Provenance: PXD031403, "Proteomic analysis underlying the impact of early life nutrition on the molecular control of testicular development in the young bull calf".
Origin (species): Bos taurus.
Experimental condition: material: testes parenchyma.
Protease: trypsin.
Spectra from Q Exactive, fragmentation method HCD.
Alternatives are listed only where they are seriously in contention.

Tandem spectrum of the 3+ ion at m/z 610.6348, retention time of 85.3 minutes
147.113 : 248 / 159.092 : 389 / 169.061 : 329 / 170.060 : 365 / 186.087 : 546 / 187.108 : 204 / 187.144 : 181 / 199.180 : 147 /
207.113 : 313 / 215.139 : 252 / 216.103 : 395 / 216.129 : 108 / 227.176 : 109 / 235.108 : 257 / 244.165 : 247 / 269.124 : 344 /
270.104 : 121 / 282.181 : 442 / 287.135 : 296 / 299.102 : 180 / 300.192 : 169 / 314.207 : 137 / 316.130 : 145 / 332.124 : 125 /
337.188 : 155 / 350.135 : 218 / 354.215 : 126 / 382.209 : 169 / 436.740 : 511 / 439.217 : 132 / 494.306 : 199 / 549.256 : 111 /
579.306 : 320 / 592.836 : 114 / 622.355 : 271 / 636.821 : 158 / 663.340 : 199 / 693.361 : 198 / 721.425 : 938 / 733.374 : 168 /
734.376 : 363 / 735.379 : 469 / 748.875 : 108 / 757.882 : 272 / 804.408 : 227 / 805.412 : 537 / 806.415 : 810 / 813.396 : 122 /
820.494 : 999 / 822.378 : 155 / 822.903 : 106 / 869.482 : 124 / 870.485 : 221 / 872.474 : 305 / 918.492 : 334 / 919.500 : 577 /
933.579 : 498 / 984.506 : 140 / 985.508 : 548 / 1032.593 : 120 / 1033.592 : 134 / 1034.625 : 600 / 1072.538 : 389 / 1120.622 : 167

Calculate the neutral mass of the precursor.
Result 1828.883 Da; calc: (m/z − 1.00728) × 3.

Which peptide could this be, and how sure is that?
WEELDGLDPNRFNPK (0.99)

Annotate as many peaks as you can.
| m/z | ion |
|---|---|
| 436.740 | y7 2+ |
| 159.092 | immonium W |
| 579.306 | y10 2+ |
| 872.474 | y7 |
| 757.882 | y13 2+ |
| 147.113 | y1 |
| 244.165 | y2 |
| 693.361 | y12 2+ |
| 636.821 | y11 2+ |
| 316.130 | b2 |
| 813.396 | y14-H2O 2+ |
| 748.875 | y13-H2O 2+ |

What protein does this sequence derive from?
Nucleobindin-1 (NUCB1, Q0P569), residues 229 to 243.

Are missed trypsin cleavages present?
Yes, 1; the enzyme did not cut after R11.

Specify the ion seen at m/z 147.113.
m/z 147.113 is due to y1, that is, the last residue (K), charge 1+.